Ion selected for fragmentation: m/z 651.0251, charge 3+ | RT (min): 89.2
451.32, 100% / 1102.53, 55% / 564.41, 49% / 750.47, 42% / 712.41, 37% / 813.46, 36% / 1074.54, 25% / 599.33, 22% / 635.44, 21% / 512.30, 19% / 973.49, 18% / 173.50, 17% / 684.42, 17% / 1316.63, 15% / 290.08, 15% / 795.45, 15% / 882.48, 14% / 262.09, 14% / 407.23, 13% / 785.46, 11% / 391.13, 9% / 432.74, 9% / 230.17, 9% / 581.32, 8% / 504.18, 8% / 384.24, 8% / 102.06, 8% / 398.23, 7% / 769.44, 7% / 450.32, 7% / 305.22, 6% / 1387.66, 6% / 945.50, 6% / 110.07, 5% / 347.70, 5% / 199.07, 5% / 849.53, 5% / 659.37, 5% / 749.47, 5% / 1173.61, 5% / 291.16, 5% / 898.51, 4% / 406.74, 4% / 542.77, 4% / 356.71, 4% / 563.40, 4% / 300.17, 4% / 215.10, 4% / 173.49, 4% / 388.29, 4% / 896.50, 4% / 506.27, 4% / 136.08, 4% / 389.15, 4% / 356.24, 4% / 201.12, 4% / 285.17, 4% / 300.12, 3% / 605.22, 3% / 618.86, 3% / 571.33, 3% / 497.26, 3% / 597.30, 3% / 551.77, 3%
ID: RQVQSLTC[+57.0215]EVDALK[+304.2071] (confident, 99%)
Modified residues: carbamidomethylation on C8 and a TMTpro tag on K14
Elemental formula: C76[13C]7H144N22[15N]2O27S
Calculated monoisotopic mass: 1950.0529 Da
Error: +0.3 ppm
Share of listed intensity explained: 83%
Bonds covered: 12 of 13
Species: Mus musculus
Measured neutral mass: 1950.053 Da
Annotated peaks: immonium E = 102.06, internal SL = 201.12, internal VD = 215.10, internal TC[+57.0215] = 262.09, b2 = 285.17, internal C[+57.0215]E = 290.08, b5-18^2+ = 291.16, b5^2+ = 300.17, intact tag = 305.22, b6-18^2+ = 347.70, a3 = 356.24, b6^2+ = 356.71, b3 = 384.24, internal C[+57.0215]EV = 389.15, internal TC[+57.0215]E = 391.13, b7-18^2+ = 398.23, b7^2+ = 407.23, y1 = 451.32, internal C[+57.0215]EVD = 504.18, b4 = 512.30, b9-18^2+ = 542.77, b9^2+ = 551.77, y2 = 564.41, a5 = 571.33, b5-18 = 581.32, b5 = 599.33, y3 = 635.44, a6 = 684.42, b6 = 712.41, y4 = 750.47, a7 = 785.46, b7-18 = 795.45, b7 = 813.46, y5 = 849.53, a8 = 945.50, b8 = 973.49, a9 = 1074.54, b9 = 1102.53, b11 = 1316.63, b12 = 1387.66

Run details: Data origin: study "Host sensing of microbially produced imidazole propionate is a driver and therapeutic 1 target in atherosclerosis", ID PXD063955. Sample source (organism): Mus musculus. The proteins underwent trypsin digestion. Data were collected with HCD fragmentation on Orbitrap Fusion.